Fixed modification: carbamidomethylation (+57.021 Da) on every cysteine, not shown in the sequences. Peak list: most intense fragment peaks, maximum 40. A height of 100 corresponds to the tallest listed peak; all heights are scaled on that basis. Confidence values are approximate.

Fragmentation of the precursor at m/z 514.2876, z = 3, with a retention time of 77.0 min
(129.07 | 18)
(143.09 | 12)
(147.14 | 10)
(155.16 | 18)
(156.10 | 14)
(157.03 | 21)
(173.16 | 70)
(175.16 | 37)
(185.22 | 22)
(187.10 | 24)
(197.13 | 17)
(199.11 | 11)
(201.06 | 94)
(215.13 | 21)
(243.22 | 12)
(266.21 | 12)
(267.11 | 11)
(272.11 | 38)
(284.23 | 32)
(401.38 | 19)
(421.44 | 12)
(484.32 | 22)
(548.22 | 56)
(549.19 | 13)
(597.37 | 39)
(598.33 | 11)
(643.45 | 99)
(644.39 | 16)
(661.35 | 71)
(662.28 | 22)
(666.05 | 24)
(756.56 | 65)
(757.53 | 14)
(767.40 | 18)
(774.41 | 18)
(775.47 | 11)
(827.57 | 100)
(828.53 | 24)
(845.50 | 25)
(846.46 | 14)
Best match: REFDLLAVLAEHK
Confidence: secure, 99%
Formula: C70H113N19O20 | Precursor error: +0.0 ppm | Matched intensity: 33% | Backbone bonds with an ion: 8 of 12 | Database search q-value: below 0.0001 | Stretches of unproven order: R1-D4, A10-E11
Peaks accounted for: b_5 661.35, b_4 548.22, y_5 597.37, y_2 284.23, b_7 845.50, b_5 isotope 662.28, y_4 484.32, y_7 767.40, b_6 774.41, a_1 or y_1-H2O 129.07, b_7 isotope 846.46, b_4 isotope 549.19, y_2-H2O 266.21, b_6 isotope 775.47, y_5 isotope 598.33, y_1 147.14

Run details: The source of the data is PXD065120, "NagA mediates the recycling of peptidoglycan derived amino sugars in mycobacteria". Taxonomy: Mycolicibacterium smegmatis. Sample details: material: whole cells; medium: Middlebrook 7H9; time: mid-exponential phase (OD600 0.8); genotype: wild type. enzyme=trypsin. Analysis was carried out on Orbitrap Fusion. Fragment tolerance: 0.5 m/z.